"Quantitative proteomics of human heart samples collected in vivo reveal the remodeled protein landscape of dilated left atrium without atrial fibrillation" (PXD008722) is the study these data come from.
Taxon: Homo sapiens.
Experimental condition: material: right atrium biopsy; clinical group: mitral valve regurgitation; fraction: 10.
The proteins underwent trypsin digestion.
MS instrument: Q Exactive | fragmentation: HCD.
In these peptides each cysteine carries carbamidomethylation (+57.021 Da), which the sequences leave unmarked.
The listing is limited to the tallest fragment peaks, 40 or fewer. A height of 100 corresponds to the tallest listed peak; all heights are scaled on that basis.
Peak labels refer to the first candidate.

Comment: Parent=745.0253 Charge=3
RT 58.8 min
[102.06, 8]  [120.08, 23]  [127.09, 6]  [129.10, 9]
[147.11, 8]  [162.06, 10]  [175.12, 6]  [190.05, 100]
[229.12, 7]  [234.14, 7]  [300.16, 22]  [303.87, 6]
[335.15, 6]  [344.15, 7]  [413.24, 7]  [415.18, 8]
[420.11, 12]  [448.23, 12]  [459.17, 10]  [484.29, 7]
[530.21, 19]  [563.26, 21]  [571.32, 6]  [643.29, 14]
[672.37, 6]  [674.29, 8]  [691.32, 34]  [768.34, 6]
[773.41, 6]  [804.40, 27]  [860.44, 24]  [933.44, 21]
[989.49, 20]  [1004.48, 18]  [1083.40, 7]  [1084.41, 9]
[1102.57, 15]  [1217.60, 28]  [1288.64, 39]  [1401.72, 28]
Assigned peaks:
y1 147.11
y2 234.14
y4 484.29
y5 571.32
y6 672.37
y7 773.41
y8 860.44
y9 989.49
y10 1102.57
y11 1217.60
y12 1288.64
y13 1401.72
b1 190.05
b3 420.11
y1-18 129.10
b7-64 768.34
a1 162.06
int DL 229.12
int LDA 300.16
int DDL 344.15
int LDAL 413.24
int DLDA 415.18
int DDLD 459.17
immonium E 102.06
Assignment: [Acetyl]-M[Oxidation]DDLDALLADLESTTSHISK (prob. 0.99)
PTMs: acetylation on the N-terminus and oxidation on M1; Calculated monoisotopic mass: 2232.0468 Da; Error: +3.3 ppm; Protein match: Paxillin (PXN, P49023); Order not shown by the fragments: L4-L7, H17-I18